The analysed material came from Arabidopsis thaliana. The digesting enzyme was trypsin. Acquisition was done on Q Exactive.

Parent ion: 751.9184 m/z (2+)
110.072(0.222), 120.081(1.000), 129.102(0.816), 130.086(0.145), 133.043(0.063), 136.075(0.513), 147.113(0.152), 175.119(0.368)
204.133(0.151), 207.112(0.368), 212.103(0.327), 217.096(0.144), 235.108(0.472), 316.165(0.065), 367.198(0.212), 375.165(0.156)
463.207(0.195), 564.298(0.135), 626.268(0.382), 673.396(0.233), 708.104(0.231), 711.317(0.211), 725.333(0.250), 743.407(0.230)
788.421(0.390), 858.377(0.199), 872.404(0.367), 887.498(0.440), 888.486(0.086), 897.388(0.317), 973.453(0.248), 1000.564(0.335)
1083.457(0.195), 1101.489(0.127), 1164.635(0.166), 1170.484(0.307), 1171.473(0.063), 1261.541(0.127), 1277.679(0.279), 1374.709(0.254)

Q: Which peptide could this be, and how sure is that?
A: KPNYLVDVAAGTVR
ID confidence: 0.90

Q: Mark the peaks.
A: 136.075 imm(Y), 175.119 y1+, 375.165 PNY internal, 673.396 y7+, 743.407 parent-NH3++, 788.421 y8+, 887.498 y9+, 1000.564 b9+, 1277.679 y12+
Another precursor seems to contribute: FSVSGEGEGDATYGK, charge 2, m/z 752.33; its peaks: 147.113 y1+, 204.133 y2+, 235.108 b2+, 367.198 y3+, 897.388 y9+, 1083.457 y11+, 1170.484 y12+